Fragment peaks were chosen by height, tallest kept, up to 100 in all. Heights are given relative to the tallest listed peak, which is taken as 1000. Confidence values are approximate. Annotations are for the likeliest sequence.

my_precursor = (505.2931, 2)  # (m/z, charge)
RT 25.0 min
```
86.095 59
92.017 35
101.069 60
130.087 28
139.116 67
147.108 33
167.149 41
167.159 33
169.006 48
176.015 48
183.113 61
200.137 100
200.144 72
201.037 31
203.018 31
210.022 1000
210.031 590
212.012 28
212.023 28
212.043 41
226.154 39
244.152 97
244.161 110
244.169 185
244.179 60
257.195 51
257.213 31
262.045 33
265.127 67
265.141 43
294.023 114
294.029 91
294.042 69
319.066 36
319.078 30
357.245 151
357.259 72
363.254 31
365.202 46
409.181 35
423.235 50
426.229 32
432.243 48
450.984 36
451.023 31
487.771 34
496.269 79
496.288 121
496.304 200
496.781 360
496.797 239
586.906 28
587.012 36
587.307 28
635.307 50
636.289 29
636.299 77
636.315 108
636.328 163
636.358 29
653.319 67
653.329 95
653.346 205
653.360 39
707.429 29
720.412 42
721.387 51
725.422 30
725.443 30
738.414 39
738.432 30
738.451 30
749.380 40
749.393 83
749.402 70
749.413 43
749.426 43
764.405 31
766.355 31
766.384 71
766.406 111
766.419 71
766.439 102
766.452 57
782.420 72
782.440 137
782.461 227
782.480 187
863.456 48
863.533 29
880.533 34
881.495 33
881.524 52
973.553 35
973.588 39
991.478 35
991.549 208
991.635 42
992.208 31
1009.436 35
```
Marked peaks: 244.169 [y2 +PK]; 357.245 [y3 +L]; 725.422 [y6 +PRD]; 782.461 [y7 +G]; 881.524 [y8 +V]; 653.329 [b6]; 766.419 [b7 +L]; 432.243 [b8++ +P]; 130.087 [y1-NH3]; 226.154 [y2-H2O]; 707.429 [y6-H2O]; 636.315 [b6-NH3]; 749.393 [b7-NH3]; 423.235 [b8-H2O++]; 101.069 [a1]; 200.137 [a2]; 496.288 [precursor-H2O++]; 496.781 [precursor-NH3++]; 86.095 [immonium L/I]
Top candidate: QVGPRDLPK
Confidence in the match: 0.99
Other possibilities: none
PTMs: none
Monoisotopic mass: 1008.5716 Da
Precursor error: +0.0 ppm
Explained intensity: 23%
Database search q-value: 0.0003

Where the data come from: The biological material was derived from Streptomyces globisporus. Mycelium sonicated in ammonium bicarbonate, TCA/acetone precipitation, reduction, alkylation, trypsin/Lys-C digestion; microflow C18 LC (90 min gradient) on TripleTOF 5600, positive ESI, data-dependent acquisition. Conditions of this sample: strain: M1 (rhizosphere isolate); material: mycelium (intracellular proteins); time: 3 days; extract: tryptic/Lys-C peptides of TCA-precipitated protein. Proteolysis was carried out with trypsin. Acquisition was done on TripleTOF 5600.